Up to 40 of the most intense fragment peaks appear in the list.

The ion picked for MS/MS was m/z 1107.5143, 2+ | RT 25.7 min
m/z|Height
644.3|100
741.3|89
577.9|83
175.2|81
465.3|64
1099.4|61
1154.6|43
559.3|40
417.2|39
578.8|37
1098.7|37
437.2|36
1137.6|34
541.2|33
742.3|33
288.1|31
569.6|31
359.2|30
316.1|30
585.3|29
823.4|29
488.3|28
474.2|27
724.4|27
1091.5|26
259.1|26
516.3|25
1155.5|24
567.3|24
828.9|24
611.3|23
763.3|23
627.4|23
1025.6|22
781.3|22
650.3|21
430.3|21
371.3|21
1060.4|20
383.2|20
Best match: AATGEEVSAEDLGGADLHC[Carbamidomethyl]RR
Conf.: high
Error: +0.4 ppm
Share of listed intensity explained: 43%
Cleavages seen: 5 of 20
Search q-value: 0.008
Order not fixed by the main ion series: A1-E5, V7-D11, L12-D16, L17-R20
Peak identities:
  175.2 y1
  430.3 b5
  474.2 y3-NH3
  541.2 b6-H2O
  559.3 b6
  577.9 y10²⁺
  611.3 y4-NH3
  724.4 y5-NH3
  741.3 y5
  742.3 y5 M+1
  1060.4 b11
  1098.7 precursor-H2O²⁺
  1099.4 precursor-NH3²⁺
  1154.6 y10

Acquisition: The origin of the sample is Rattus norvegicus. The study engineers a paralog-selective ligand for the PDZ domains of PSD-95 by fusing a phage-display-selected fibronectin domain (Xph20) to a PDZ-binding motif (ETWV). Biotinylated Xph20-ETWV, a naive-scaffold fusion (Xph0-ETWV) and a non-binding control (mScarlet-I) were used as baits in pull-downs from rat brain lysate, in triplicate, and bound proteins were identified by LC-MS/MS. The sample: strain: Sprague-Dawley; material: brain lysate pull-down; extract: streptavidin pull-down, in-gel tryptic digest. The digest was prepared with trypsin. Instrument used: Orbitrap Fusion Lumos. Fragmentation used: HCD. Low-resolution MS/MS; allow 0.5 m/z on fragment masses.